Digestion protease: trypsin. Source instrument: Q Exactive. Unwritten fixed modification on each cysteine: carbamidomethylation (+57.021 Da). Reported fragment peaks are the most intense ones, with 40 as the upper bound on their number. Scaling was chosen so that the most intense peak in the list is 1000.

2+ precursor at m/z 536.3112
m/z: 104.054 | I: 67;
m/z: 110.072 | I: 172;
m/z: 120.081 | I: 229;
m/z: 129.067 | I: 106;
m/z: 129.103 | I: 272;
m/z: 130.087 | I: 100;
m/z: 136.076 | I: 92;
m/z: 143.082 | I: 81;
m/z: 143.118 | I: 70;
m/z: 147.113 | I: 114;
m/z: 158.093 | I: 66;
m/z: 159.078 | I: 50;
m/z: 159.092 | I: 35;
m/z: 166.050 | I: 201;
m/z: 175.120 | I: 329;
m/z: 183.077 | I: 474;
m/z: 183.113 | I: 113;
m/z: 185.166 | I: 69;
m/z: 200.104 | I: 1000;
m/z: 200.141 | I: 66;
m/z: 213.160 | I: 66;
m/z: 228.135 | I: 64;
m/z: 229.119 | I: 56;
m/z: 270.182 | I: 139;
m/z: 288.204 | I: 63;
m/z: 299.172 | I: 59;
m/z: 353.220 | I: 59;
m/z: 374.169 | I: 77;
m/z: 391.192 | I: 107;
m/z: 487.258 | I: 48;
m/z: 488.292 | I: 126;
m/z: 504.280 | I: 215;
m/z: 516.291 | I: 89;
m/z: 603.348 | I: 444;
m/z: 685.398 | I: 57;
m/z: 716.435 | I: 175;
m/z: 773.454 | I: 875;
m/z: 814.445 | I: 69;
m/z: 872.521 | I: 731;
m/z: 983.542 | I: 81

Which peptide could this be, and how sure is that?
AQVGIVLSER
ID confidence: 99%

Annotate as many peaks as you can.
200.104 = b2 | 773.454 = y7 | 872.521 = y8 | 183.077 = b2-NH3 | 603.348 = y5 | 175.120 = y1 | 504.280 = y4 | 716.435 = y6 | 270.182 = internal VGI | 391.192 = y3 | 374.169 = y3-NH3 | 185.166 = internal IV-CO | 158.093 = y1-NH3 | 213.160 = internal IV | 200.141 = internal QV-CO | 228.135 = internal QV | 299.172 = b3 | 487.258 = y4-NH3